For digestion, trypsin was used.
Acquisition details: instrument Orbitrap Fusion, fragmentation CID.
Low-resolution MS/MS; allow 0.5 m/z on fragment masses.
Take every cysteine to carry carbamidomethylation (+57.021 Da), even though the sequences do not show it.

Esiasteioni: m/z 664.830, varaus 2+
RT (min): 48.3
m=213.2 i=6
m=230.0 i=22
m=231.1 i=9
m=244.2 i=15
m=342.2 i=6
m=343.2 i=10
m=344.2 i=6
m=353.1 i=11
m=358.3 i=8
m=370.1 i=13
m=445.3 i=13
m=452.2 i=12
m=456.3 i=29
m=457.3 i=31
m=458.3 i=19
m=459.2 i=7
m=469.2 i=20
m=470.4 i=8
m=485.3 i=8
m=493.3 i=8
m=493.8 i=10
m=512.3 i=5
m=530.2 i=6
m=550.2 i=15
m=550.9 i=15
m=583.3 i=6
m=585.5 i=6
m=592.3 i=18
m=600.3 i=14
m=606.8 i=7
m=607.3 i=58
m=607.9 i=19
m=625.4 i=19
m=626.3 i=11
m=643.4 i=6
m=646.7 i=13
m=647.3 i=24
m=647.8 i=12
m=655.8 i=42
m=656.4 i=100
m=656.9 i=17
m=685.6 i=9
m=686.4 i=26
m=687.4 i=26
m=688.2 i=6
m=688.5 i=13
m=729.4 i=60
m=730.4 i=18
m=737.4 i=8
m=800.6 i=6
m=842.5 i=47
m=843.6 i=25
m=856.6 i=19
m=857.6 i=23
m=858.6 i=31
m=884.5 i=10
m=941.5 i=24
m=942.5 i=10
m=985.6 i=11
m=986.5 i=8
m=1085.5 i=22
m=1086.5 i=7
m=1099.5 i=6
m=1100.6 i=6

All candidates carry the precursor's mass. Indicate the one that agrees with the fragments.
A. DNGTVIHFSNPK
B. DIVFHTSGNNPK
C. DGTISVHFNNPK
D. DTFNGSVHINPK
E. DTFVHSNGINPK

Choice A (DNGTVIHFSNPK).

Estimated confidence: 0.99
Ion assignments: 729.4: y6 | 607.3: y11^2 | 842.5: y7 | 655.8: parent-18^2 | 843.6: y7 isotope | 941.5: y8 | 1085.5: b10 | 230.0: b2 | 469.2: b5-18 | 592.3: y5 | 730.4: y6 isotope | 550.2: y10^2 | 244.2: y2 | 600.3: b6 | 445.3: y4 | 370.1: b4-18 | 942.5: y8 isotope | 884.5: b8 | 737.4: b7 | 358.3: y3 | 470.4: b5-18 isotope | 1086.5: b10 isotope | 213.2: b2-17 | 583.3: b6-17 | 1099.5: y10